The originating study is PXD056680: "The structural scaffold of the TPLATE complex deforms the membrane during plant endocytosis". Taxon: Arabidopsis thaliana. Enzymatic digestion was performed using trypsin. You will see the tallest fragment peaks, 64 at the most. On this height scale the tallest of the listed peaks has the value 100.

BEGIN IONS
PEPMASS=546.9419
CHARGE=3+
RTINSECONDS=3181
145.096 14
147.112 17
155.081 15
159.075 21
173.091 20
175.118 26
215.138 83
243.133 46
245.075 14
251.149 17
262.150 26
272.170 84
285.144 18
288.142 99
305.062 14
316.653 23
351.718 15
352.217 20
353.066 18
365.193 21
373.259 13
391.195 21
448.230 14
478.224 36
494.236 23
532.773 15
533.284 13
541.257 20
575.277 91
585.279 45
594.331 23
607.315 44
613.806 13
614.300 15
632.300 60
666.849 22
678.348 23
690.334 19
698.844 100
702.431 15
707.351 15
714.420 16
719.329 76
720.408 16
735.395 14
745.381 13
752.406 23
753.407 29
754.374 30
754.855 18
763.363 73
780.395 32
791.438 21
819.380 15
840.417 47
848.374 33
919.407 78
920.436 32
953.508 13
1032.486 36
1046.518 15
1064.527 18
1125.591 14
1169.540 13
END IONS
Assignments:
175.118  y1 +R
262.150  y2 +S
391.195  y3 +E
478.224  y4 +S
575.277  y5 +P
288.142  y5(2+)
632.300  y6 +G
316.653  y6(2+)
719.329  y7 +S
848.374  y8 +E
919.407  y9 +A
1032.486  y10 +I
1169.540  y11 +H
585.279  y11(2+)
698.844  y13(2+) +NI
763.363  y14(2+) +E
243.133  b2 +LE
607.315  b5 +NIH
720.408  b6 +I
791.438  b7 +A
1064.527  b10 +ESG
532.773  b10(2+)
690.334  y13-NH3(2+)
754.855  y14-NH3(2+)
1046.518  b10-H2O
215.138  a2
541.257  prec-NH3(3+)
155.081  int. GP
251.149  int. IH
365.193  int. NIH
494.236  int. ENIH
Best hit: LENIHIAESGPSESR (confidence 99%)
Molecular formula: C68H111N21O26
Calculated mass: 1637.8009 Da
Share of listed intensity explained: 64%